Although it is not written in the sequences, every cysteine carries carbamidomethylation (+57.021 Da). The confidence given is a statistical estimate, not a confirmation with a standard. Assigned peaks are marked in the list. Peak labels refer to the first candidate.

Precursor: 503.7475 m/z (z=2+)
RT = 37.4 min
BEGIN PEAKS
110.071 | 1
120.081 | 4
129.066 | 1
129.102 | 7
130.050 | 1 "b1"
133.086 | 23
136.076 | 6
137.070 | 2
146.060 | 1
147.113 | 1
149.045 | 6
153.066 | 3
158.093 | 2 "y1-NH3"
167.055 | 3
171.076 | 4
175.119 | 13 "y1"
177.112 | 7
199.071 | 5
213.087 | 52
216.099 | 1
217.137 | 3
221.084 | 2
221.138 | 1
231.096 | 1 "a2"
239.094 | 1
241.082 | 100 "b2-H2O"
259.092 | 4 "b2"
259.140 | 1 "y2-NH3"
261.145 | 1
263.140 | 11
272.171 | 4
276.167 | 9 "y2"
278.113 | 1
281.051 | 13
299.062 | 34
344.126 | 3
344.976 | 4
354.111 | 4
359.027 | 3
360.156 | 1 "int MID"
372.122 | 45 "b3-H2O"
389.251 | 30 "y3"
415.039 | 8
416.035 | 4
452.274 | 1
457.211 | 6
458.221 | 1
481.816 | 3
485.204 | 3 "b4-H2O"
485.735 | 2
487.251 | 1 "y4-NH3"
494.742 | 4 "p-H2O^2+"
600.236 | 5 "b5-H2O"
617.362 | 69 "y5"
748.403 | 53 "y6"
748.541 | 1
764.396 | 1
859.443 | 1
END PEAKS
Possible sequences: {"[Acetyl]-SEMIDITR": "very strong"}
Mods: acetylation on the N-terminus; Chemical formula: C41H71N11O16S; Calculated mass: 1005.4801 Da; Backbone bonds with an ion: 6 of 7; Protein's organism: Homo sapiens; Order taken from the database: I4-D5

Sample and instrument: The analysed material came from Homo sapiens. The sample was digested using trypsin. Fragmentation used: HCD.